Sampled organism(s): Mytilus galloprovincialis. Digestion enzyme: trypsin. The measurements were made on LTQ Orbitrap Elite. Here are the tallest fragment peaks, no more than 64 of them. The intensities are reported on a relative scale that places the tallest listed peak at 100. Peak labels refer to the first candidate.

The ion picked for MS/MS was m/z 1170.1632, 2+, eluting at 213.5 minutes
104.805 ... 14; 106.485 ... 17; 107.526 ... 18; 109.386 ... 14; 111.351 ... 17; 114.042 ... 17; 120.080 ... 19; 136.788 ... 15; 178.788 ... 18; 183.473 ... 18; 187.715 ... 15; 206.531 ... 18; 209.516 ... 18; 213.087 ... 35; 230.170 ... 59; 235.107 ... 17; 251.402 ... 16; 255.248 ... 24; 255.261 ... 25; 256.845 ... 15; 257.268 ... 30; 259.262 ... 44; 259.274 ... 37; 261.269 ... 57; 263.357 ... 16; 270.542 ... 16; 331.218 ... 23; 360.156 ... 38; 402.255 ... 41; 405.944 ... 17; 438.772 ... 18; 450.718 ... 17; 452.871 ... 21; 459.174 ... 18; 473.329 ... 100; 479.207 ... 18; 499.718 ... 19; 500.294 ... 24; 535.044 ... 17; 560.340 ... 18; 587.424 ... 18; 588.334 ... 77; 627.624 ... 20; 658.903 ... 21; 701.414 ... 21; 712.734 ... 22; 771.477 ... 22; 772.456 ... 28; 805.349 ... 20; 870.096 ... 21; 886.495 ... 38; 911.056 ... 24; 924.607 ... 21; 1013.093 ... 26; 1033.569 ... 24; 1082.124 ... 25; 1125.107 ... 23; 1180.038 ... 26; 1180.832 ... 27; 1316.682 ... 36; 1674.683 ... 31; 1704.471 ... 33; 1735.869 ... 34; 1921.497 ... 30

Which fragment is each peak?
* 120.080 = F immonium
* 230.170 = intact tag
* 331.218 = b1
* 360.156 = int. PDF
* 402.255 = b2
* 473.329 = y2
* 560.340 = a3
* 588.334 = b3
* 701.414 = b4
* 772.456 = b5
* 886.495 = b6
* 1033.569 = b7

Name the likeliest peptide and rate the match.
[TMT6plex]-TAWIANFVPDFVYIPK[TMT6plex] (99%)